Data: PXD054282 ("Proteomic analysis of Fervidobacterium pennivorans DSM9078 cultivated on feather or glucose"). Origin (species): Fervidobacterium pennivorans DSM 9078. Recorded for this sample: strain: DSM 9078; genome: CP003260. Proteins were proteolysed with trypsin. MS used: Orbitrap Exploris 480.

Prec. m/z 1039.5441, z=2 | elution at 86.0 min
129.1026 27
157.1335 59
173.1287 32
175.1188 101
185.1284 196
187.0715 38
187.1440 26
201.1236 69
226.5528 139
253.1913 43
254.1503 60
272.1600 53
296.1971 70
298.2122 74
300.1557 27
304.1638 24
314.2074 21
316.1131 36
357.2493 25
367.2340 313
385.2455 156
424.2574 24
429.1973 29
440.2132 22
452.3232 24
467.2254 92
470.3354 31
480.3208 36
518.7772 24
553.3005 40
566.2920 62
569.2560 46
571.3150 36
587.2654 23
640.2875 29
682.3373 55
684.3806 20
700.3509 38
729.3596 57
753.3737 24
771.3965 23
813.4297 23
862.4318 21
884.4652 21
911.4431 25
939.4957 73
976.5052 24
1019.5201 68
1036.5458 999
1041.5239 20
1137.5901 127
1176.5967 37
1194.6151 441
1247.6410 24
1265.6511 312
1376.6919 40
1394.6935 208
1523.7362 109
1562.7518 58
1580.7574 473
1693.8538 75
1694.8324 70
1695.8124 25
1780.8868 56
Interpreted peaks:
ion	m/z
a2	157.1335
int(LS-CO)	173.1287
y1	175.1188
b2	185.1284
int(GE)	187.0715
int(LS)	201.1236
int(ALS-H2O)	254.1503
int(ALS)	272.1600
int(LSI-H2O)	296.1971
b3	298.2122
int(IGE)	300.1557
y2	304.1638
int(LSI)	314.2074
int(GEE)	316.1131
a4	357.2493
b4-H2O	367.2340
b4	385.2455
int(IGEE)	429.1973
y3	467.2254
b5-H2O	480.3208
y4	566.2920
y5	729.3596
y13-H2O^2	753.3737
b8	813.4297
b9	884.4652
y7	939.4957
y8-NH3	1019.5201
y8	1036.5458
y9	1137.5901
y10-H2O	1176.5967
y10	1194.6151
y11-H2O	1247.6410
y11	1265.6511
y12-H2O	1376.6919
y12	1394.6935
y13	1523.7362
y14-H2O	1562.7518
y14	1580.7574
y15	1693.8538
y16	1780.8868
Assignment: IALSIGEEAGTPPLYVYER
How sure: very strong, 99%
Other possibilities: -
Mods: none | Elemental formula: C95H148N22O30 | Calculated mass: 2077.0732 Da | Precursor mass error: +0.2 ppm | Matched intensity: 85% | From protein: histidine kinase (Ferpe_0081, H9U9Q0) | Residues whose order the peaks leave open: I1-A2, P13-L14